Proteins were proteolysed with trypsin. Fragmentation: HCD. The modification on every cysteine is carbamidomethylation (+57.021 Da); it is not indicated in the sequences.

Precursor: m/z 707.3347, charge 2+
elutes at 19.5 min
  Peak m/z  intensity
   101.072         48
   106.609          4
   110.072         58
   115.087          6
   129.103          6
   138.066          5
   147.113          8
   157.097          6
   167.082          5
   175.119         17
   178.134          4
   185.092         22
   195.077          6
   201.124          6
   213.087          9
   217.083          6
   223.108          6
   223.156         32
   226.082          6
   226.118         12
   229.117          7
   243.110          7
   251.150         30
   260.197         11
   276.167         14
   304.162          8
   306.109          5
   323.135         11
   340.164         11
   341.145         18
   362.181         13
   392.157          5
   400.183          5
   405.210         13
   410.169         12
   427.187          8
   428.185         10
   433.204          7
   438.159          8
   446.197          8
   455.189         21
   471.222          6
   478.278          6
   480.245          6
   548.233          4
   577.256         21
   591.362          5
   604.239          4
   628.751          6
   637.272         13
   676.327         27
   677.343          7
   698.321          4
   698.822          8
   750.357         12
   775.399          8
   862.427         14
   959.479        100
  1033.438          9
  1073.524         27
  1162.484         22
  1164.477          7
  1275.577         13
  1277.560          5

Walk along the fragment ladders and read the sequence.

Since the precursor at m/z 707.3347 has charge 2+, its neutral mass is 1412.655 Da.

y ladder as read from the C-terminus, with water plus a proton (19.018) as the base:
y1 175.119: +156.101 = R
y2 276.167: +101.048 = T
y3 405.210: +129.043 = E
y5 577.256: +172.046 = a gap that fits D + G (order open)
y6 676.327: +99.071 = V
y7 775.399: +99.072 = V
y8 862.427: +87.028 = S
y9 959.479: +97.052 = P
y10 1073.524: +114.045 = N
The gap from the last y ion to the whole peptide (MH+) is 340.14, which corresponds to residues left unassigned

b series, reading in from the N-terminus, initial value a proton (1.007):
b2 213.087: +212.080 = a gap that fits D + P (order open)
b3 341.145: +128.058 = Q
b4 455.189: +114.044 = N

The steps fix [212.080]QNPSVV[172.046]ETR, where a mass stands for residues that they leave open.

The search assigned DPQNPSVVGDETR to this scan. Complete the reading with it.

DP accounts for the 212.080 gap (calc. 212.080).
GD accounts for the 172.046 gap (calc. 172.048).
Calculated mass 1412.653 Da; observed 1412.655 Da.

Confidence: 99%
Ion assignments: 101.072: Q immonium; 129.103: internal-VG-CO; 157.097: internal-VG; 175.119: y1; 185.092: a2; 195.077: b2-H2O; 213.087: b2; 226.118: internal-PQ; 243.110: internal-QN; 276.167: y2; 323.135: b3-H2O; 340.164: internal-PQN; 341.145: b3; 405.210: y3; 438.159: b4-NH3; 455.189: b4; 480.245: y9++; 577.256: y5; 676.327: y6; 698.822: p-NH3++; 775.399: y7; 862.427: y8; 959.479: y9; 1073.524: y10